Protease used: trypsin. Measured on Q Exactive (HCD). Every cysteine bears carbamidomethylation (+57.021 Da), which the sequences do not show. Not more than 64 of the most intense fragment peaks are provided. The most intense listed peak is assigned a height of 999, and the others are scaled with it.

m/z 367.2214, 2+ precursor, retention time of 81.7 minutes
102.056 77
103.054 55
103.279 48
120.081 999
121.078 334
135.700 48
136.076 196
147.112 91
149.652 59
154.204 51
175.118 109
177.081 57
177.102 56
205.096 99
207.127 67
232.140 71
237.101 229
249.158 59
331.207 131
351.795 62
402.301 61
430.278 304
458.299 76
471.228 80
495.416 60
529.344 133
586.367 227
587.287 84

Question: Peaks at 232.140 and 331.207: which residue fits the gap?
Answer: The spacing of 99.067 matches valine (V), whose residue mass is 99.068.

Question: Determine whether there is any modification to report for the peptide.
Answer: No, none.

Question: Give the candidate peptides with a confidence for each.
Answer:
#1 FGVVVGR: 99%

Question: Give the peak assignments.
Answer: {"120.08": "imm(F)", "430.28": "y4", "586.37": "y6", "529.34": "y5", "331.21": "y3", "175.12": "y1", "205.10": "b2", "232.14": "y2", "207.13": "y4-NH3^2+", "177.10": "a2"}

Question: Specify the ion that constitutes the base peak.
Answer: You are looking at imm(F) at m/z 120.081, which corresponds to the immonium ion of phenylalanine.